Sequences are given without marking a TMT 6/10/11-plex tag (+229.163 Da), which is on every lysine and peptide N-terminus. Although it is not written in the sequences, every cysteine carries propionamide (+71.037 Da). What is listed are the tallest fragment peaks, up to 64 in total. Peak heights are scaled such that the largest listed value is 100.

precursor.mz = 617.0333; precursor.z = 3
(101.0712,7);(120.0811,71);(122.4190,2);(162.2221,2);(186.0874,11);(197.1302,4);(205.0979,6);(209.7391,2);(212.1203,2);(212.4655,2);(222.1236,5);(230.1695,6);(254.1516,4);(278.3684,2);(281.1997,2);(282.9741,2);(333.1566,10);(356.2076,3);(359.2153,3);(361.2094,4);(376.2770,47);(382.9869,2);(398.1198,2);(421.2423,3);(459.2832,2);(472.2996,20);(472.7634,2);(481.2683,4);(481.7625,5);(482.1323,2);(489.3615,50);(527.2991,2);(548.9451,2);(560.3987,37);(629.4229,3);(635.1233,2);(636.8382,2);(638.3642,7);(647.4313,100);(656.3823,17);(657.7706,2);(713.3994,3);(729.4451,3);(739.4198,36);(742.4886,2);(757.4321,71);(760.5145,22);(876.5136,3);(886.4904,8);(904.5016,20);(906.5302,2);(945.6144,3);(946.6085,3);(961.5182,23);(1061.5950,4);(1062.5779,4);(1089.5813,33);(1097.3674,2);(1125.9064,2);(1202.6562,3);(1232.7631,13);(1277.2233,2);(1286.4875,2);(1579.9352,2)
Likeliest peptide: ELPSTFGQLSALK - 99%
Modified residues: only the fixed ones; Monoisotopic mass: 1848.0762 Da; Mass error: +1.0 ppm; Matched intensity: 83%; Backbone bonds with an ion: 11 of 12; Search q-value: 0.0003; From protein: Leucine-rich repeat-containing protein 57 (Lrrc57, Q9D1G5); Protein positions: 99-111; Taxon: Mus musculus; Observed mass: 1848.078 Da
Peak annotations:
101.0712  immonium Q
120.0811  immonium F
186.0874  internal GQ
205.0979  internal FG
230.1695  whole tag
333.1566  internal FGQ
359.2153  b1
376.2770  y1
472.2996  b2
489.3615  y2
560.3987  y3
629.4229  y4-H2O
647.4313  y4
656.3823  b4
739.4198  b5-H2O
757.4321  b5
760.5145  y5
886.4904  b6-H2O
904.5016  b6
961.5182  b7
1089.5813  b8
1202.6562  b9

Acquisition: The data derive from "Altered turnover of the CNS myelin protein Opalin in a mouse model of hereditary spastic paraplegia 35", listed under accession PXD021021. The sample comes from Mus musculus. Recorded for this sample: material: brain myelin; mixed conditions: wild type and FA2H knockout at 6, 13 and 17 months. Cleavage enzyme: trypsin. Spectra were acquired on LTQ Orbitrap Velos. Note that fragments of known charge are reported as if singly charged.